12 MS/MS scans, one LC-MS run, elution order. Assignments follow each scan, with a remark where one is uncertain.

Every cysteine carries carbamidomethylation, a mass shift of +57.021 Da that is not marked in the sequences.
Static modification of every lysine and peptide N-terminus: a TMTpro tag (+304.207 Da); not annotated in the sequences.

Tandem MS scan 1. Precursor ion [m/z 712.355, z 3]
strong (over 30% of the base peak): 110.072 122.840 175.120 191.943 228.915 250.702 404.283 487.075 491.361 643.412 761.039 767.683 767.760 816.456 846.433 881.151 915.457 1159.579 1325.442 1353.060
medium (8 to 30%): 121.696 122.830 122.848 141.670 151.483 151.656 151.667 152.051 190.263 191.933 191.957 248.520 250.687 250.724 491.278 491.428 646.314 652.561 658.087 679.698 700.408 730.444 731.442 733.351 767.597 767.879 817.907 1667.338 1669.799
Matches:
#1 VPAASPSAHS(+79.97)ISASTPDR (very likely)
Fragment annotation:
110.072 imm(H)
175.120 y1
404.283 b1
643.412 b4
646.314 y6
679.698 parent-H3PO4^3
730.444 b5
733.351 y7
846.433 y8
915.457 y9-H3PO4

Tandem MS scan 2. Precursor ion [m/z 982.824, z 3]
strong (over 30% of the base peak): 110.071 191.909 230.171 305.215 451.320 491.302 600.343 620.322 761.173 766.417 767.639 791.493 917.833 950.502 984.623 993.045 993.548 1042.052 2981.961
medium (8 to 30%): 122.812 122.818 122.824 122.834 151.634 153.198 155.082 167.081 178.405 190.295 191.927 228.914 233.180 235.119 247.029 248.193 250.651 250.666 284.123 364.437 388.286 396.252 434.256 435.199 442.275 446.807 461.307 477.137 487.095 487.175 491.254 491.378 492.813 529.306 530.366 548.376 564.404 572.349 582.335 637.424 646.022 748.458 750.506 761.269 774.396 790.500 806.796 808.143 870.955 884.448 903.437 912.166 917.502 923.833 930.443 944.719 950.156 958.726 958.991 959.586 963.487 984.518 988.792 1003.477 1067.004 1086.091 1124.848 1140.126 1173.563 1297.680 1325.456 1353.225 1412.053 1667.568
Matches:
#1 HSAPS(+79.97)PPVS(+79.97)VGSEEHPHSVLK (toss-up)
#2 HSAPS(+79.97)PPVSVGS(+79.97)EEHPHSVLK (long shot)
Fragment annotation (best match):
110.071 imm(H)
305.215 intact tag
442.275 b1
451.320 y1
492.813 y6^2
529.306 b2
564.404 y2
572.349 a3
582.335 b3-H2O
600.343 b3
750.506 y4
766.417 b5-H3PO4
950.156 parent-H3PO4^3
984.623 y6
993.045 y16-H3PO4^2
993.548 y16-H3PO4^2 iso1

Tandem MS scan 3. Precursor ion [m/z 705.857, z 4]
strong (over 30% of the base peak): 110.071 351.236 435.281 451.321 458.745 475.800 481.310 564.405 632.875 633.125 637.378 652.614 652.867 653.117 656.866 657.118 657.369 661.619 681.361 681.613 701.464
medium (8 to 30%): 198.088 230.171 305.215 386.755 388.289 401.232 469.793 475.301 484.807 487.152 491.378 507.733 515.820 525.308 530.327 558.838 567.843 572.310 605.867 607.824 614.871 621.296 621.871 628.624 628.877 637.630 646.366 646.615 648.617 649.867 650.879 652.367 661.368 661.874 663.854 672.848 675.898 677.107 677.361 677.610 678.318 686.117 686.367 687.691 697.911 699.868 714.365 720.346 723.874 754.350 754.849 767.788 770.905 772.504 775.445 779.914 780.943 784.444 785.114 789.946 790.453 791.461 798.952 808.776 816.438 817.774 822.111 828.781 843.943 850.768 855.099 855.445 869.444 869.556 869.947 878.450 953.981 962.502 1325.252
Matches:
#1 SRPSS(+79.97)DLNNSTLQS(+79.97)PAHLK (toss-up)
#2 S(+79.97)RPSSDLNNSTLQS(+79.97)PAHLK (long shot)
#3 SRPS(+79.97)SDLNNSTLQS(+79.97)PAHLK (long shot)
Fragment annotation (best match):
110.071 imm(H)
305.215 intact tag
351.236 y3^2
386.755 y4^2
401.232 b5-H3PO4^2
435.281 y5^2
451.321 y1
458.745 b6-H3PO4^2
469.793 y6-H3PO4^2
507.733 b6^2
564.405 y2
572.310 b8-H3PO4^2
621.296 b8^2
672.848 b10-H3PO4^2
678.318 b9^2
681.361 parent-H3PO4^4
681.613 parent-H3PO4^4 iso1
701.464 y3
772.504 y4
779.914 b12-H3PO4^2
843.943 b13-H3PO4^2
869.556 y5

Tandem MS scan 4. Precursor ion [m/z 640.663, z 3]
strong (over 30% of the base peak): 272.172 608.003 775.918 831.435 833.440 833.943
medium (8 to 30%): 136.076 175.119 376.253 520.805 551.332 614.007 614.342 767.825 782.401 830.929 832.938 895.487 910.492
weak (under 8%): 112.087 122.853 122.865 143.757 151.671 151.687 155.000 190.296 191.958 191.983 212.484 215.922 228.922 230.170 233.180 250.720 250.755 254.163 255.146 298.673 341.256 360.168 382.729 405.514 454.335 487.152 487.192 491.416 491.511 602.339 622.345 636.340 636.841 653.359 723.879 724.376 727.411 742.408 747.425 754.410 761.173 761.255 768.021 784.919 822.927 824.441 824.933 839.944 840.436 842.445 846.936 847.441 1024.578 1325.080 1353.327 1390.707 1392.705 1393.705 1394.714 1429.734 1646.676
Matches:
#1 AYGGELYGRPLS(+79.97)PR (near certain)
Fragment annotation:
112.087 imm(R-NH3)
136.076 imm(Y)
175.119 y1
254.163 y2-H2O
255.146 y2-NH3
272.172 y2
376.253 b1
382.729 y7-H3PO4^2
520.805 y9-H3PO4^2
551.332 y5-H3PO4
608.003 parent-H3PO4^3
636.340 b9^2
653.359 b4
723.879 y13-H3PO4^2
724.376 y13-H3PO4^2 iso1
754.410 a5
775.918 b12-H3PO4^2
782.401 b5
824.441 b13-H3PO4^2
895.487 b6

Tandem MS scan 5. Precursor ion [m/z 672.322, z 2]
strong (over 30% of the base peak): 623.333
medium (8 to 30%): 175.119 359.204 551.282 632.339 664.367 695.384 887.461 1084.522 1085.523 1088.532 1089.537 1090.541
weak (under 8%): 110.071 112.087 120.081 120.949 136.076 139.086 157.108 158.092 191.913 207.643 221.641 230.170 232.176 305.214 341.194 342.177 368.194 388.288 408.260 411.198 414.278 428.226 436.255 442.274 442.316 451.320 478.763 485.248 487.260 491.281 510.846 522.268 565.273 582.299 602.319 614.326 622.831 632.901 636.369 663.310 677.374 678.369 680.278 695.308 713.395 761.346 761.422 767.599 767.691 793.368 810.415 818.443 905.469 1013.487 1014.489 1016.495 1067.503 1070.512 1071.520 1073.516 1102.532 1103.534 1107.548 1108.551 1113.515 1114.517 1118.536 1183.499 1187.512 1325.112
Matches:
#1 MDLPGS(+79.97)PSR (near certain)
Fragment annotation:
112.087 imm(R-NH3)
157.108 y1-H2O
158.092 y1-NH3
175.119 y1
305.214 intact tag
341.194 y3-H2O
342.177 y3-NH3
359.204 y3
408.260 a1
428.226 y4-H3PO4
436.255 b1
485.248 y5-H3PO4
551.282 b2
582.299 y6-H3PO4
623.333 parent-H3PO4^2
636.369 a3
663.310 parent-H2O^2
664.367 b3
680.278 y6
695.384 y7-H3PO4
761.422 b4
793.368 y7
810.415 y8-H3PO4
818.443 b5
887.461 b6-H3PO4

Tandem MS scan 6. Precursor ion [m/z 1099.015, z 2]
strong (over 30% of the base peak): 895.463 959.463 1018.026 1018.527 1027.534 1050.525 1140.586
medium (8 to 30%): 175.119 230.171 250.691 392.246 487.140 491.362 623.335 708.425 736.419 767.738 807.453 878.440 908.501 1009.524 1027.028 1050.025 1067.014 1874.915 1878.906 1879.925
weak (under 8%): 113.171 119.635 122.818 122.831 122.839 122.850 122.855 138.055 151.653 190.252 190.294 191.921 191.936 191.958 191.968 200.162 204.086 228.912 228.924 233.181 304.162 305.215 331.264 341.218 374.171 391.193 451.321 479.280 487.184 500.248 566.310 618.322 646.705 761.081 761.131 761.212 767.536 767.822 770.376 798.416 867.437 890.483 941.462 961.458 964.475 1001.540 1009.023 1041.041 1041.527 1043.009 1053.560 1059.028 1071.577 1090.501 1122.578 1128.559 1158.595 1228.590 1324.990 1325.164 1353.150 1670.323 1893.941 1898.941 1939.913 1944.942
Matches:
#1 SSSGLATYS(+79.97)PPM(+15.99)GAVSER (near certain)
Fragment annotation:
175.119 y1
304.162 y2
305.215 intact tag
374.171 y3-NH3
391.193 y3
392.246 b1
479.280 b2
566.310 b3
618.322 y6
623.335 b4
708.425 a5
736.419 b5
798.416 y8-CH4SO
807.453 b6
890.483 b7-H2O
895.463 y9-CH4SO
908.501 b7
959.463 y9
1050.025 parent-H3PO4^2
1050.525 parent-H3PO4^2 iso1
1053.560 b8-H2O
1067.014 parent-CH4SO^2
1090.501 parent-NH3^2
1140.586 b9-H3PO4

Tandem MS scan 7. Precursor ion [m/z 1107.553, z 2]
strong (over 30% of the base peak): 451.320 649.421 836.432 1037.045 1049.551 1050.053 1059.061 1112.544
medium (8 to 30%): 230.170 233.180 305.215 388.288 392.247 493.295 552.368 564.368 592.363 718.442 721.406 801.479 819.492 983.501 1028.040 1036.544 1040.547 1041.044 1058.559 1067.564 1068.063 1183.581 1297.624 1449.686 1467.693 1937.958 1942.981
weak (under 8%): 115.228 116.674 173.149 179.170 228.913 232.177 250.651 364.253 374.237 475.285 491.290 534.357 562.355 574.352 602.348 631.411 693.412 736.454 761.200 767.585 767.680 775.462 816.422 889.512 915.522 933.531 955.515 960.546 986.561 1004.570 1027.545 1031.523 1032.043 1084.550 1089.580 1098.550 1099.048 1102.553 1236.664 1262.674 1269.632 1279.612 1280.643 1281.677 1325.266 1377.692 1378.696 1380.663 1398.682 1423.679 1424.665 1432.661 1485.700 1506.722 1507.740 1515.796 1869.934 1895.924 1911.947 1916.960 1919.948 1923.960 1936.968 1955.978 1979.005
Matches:
#1 STVEDFEANTS(+79.97)PTK (near certain)
Fragment annotation:
305.215 intact tag
364.253 a1
392.247 b1
451.320 y1
475.285 b2-H2O
493.295 b2
534.357 y2-H2O
552.368 y2
564.368 a3
574.352 b3-H2O
592.363 b3
631.411 y3-H2O
649.421 y3
693.412 a4
718.442 y4-H3PO4
721.406 b4
816.422 y4
819.492 y5-H3PO4
836.432 b5
933.531 y6-H3PO4
983.501 b6
1004.570 y7-H3PO4
1058.559 parent-H3PO4^2
1084.550 a7
1098.550 parent-H2O^2
1099.048 parent-H2O^2 iso1
1102.553 y7
1112.544 b7
1183.581 b8
1269.632 a9
1279.612 b9-H2O
1297.624 b9
1380.663 b10-H2O
1398.682 b10
1467.693 b11-H3PO4

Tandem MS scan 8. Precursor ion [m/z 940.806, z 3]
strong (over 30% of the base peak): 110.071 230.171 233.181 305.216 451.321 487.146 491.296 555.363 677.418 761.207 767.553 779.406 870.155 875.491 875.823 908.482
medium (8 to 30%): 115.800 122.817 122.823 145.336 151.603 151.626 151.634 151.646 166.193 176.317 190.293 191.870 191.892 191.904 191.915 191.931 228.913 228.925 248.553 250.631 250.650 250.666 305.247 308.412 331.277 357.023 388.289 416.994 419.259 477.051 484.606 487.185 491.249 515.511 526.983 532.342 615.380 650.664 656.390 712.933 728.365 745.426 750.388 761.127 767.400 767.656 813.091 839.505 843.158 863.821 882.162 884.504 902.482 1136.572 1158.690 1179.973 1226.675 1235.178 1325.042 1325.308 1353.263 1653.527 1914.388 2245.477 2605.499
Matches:
#1 NLT(+79.97)SSS(+79.97)LNDISDKPEK (long shot)
#2 NLT(+79.97)SS(+79.97)SLNDISDKPEK (long shot)
#3 NLT(+79.97)S(+79.97)SSLNDISDKPEK (long shot)
#4 NLTS(+79.97)S(+79.97)SLNDISDKPEK (long shot)
Fragment annotation (best match):
305.216 intact tag
419.259 b1
451.321 y1
532.342 b2
555.363 y4^2
615.380 b3-H3PO4
656.390 y6^2
677.418 y3
712.933 y7^2
875.491 y10-NH3^2
1136.572 b15-H3PO4^2

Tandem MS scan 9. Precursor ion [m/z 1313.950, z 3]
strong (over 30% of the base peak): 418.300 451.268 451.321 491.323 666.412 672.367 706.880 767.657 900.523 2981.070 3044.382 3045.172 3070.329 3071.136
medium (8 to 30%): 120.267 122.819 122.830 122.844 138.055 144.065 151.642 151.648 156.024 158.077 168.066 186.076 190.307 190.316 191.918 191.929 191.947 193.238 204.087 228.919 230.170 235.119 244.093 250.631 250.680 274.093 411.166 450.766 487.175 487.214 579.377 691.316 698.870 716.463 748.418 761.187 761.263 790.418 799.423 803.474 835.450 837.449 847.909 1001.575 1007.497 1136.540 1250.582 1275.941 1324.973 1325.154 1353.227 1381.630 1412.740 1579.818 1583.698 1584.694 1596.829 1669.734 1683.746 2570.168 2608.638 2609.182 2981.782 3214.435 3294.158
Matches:
#1 LSENSGDENMSDVTFDSLPSS(+79.97)PSSATPHSQK (very likely)
Fragment annotation:
418.300 b1
450.766 y5^2
451.321 y1
579.377 y2
666.412 y3
672.367 y10^2
706.880 y11-H3PO4^2
748.418 b4
803.474 y4
835.450 b5
847.909 y13^2
900.523 y5
1001.575 y6
1007.497 b7
1136.540 b8
1250.582 b9
1381.630 b10
1412.740 y11-H3PO4
1583.698 b12
1584.694 b12 iso1
1596.829 y13-H3PO4

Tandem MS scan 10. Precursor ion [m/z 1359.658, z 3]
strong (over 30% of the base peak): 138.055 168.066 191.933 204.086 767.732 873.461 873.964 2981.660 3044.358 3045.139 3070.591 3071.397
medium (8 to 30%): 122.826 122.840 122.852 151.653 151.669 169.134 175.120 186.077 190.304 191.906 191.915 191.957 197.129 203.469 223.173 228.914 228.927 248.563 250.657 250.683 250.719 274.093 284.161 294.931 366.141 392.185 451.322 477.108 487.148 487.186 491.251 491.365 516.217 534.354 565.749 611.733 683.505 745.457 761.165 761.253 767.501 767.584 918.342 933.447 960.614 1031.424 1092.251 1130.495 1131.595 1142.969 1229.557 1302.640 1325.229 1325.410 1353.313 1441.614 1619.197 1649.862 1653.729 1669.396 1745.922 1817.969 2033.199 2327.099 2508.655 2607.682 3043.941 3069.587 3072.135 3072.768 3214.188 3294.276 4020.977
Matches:
#1 S(+79.97)DSDEIVVYEMPVSPVEAPPLTQCTHNPLVNVR (toss-up)
#2 SDS(+79.97)DEIVVYEMPVSPVEAPPLTQCTHNPLVNVR (long shot)
Fragment annotation (best match):
175.120 y1
873.461 y15^2
873.964 y15^2 iso1
918.342 b5
933.447 b6-H3PO4
1031.424 b6
1130.495 b7
1131.595 b8-H3PO4
1229.557 b8
1745.922 y15

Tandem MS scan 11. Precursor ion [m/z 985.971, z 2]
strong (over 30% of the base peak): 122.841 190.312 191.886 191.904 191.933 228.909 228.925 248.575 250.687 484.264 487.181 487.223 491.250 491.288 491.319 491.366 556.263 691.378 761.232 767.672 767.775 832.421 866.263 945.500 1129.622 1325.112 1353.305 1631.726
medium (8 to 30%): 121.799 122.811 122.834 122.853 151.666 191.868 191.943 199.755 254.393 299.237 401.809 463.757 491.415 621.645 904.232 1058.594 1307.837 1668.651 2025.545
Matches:
#1 YGSGYLLAST(+79.97)PESEL (likely)
#2 YGSGYLLASTPES(+79.97)EL (long shot)
#3 YGSGYLLAS(+79.97)TPESEL (long shot)
Fragment annotation (best match):
556.263 y5-H2O
832.421 b5
945.500 b6
1058.594 b7
1129.622 b8

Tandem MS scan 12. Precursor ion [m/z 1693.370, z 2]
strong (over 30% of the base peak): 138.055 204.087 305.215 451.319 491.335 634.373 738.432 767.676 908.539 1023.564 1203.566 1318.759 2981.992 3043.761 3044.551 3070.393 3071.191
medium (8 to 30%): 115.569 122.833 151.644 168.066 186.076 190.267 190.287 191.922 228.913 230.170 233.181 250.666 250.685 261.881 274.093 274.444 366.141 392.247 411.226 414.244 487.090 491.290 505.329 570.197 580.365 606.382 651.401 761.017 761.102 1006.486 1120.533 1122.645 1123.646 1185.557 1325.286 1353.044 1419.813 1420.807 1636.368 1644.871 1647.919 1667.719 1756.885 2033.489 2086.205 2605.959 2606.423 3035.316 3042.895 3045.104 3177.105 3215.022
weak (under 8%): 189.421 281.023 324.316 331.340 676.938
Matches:
#1 SLEPCDNT(+79.97)PIIDNITPVVDGISAEK (near certain)
Fragment annotation:
305.215 intact tag
392.247 b1
411.226 int(PVVD)
451.319 y1
505.329 b2
580.365 y2
606.382 a3
634.373 b3
651.401 y3
738.432 y4
908.539 y6
1006.486 b6
1023.564 y7
1120.533 b7
1122.645 y8
1123.646 y8 iso1
1203.566 b8-H3PO4
1318.759 y10
1419.813 y11
1420.807 y11 iso1

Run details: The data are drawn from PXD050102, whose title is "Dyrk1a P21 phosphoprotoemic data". Sample origin: Mus musculus. Recorded for this sample: material: whole brain; time: postnatal day 21; extract: phosphopeptide immunoaffinity enrichment. The digesting enzyme was trypsin. Tandem mass spectra were obtained on Orbitrap Fusion by means of HCD fragmentation.